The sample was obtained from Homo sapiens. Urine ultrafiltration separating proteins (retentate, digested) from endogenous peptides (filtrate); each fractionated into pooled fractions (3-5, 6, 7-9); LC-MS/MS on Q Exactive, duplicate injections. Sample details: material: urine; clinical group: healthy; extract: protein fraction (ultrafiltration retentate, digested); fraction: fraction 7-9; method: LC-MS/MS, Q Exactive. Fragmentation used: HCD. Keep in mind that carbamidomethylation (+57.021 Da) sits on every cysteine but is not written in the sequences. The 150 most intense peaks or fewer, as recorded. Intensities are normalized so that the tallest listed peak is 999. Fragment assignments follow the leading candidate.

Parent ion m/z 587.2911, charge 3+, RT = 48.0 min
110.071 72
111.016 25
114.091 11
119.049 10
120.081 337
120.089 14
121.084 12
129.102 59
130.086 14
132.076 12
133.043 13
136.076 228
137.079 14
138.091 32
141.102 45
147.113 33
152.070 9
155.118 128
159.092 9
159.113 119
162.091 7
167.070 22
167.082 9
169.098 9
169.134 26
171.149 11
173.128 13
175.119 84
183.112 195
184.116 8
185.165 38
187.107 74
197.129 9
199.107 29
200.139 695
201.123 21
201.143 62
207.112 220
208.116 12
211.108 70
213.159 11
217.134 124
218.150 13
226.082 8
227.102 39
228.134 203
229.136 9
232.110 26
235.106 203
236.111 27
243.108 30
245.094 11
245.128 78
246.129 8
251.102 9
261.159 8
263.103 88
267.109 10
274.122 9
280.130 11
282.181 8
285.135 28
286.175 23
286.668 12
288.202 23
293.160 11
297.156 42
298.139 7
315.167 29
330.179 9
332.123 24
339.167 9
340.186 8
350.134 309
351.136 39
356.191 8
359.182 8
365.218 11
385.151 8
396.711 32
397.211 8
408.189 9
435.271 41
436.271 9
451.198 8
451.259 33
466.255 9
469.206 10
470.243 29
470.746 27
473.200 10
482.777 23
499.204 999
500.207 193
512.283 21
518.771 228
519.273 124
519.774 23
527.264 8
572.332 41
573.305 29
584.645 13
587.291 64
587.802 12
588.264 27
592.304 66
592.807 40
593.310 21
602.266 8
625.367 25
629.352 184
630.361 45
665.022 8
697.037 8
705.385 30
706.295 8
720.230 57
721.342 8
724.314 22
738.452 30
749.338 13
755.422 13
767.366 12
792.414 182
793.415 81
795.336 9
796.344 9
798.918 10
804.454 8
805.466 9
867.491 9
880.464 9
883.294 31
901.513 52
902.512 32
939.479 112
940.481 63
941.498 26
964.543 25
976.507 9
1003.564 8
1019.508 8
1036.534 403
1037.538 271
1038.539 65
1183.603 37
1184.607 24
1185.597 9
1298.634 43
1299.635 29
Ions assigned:
* 200.139 = a2+
* 1036.534 = y8+
* 120.081 = immonium F
* 350.134 = internal SFD
* 1037.538 = y8+ isotope
* 518.771 = y8++
* 136.076 = immonium Y
* 207.112 = internal SF-CO
* 228.134 = b2+
* 235.106 = internal SF
* 183.112 = internal LS-H2O
* 629.352 = y5+
* 792.414 = y6+
* 519.273 = y8++ isotope
* 217.134 = internal FP-CO
* 939.479 = y7+
* 263.103 = internal FD
* 175.119 = y1+
* 793.415 = y6+ isotope
* 245.128 = internal FP
* 110.071 = immonium H
* 211.108 = b2-NH3+
* 592.304 = y9++
* 1038.539 = y8+ 2nd isotope
* 587.291 = parent+++
* 940.481 = y7+ isotope
* 201.143 = a2+ isotope
* 630.361 = y5+ isotope
* 1298.634 = y10+
* 297.156 = b3-H2O+
* 435.271 = y3+
* 572.332 = y4+
* 592.807 = y9++ isotope
* 351.136 = internal SFD isotope
* 1183.603 = y9+
* 396.711 = y6++
* 315.167 = b3+
* 470.243 = y7++
* 1299.635 = y10+ isotope
* 285.135 = internal HF
* 236.111 = internal SF isotope
* 470.746 = y7++ isotope
* 1184.607 = y9+ isotope
* 332.123 = internal SFD-H2O
* 519.774 = y8++ 2nd isotope
* 288.202 = y2+
* 593.310 = y9++ 2nd isotope
* 201.123 = internal LS
* 137.079 = immonium Y isotope
* 173.128 = internal LS-CO
* 749.338 = internal PFYGHF
* 121.084 = immonium F isotope
* 208.116 = internal SF-CO isotope
* 286.668 = y4++
* 436.271 = y3+ isotope
* 229.136 = b2+ isotope
* 408.189 = internal PFY
* 246.129 = internal FP isotope
* 1019.508 = y8-NH3+
* 397.211 = y6++ isotope
* 184.116 = internal LS-H2O isotope
* 261.159 = internal FL
* 298.139 = b3-NH3+
Proposed peptides:
1. NLSFDFPFYGHFLR, 99%
PTMs: none
Calculated mass: 1758.8518 Da
Protein match: Plexin domain-containing protein 2 (PLXDC2, Q6UX71)
Residues: 160-173
Measured neutral mass: 1758.851 Da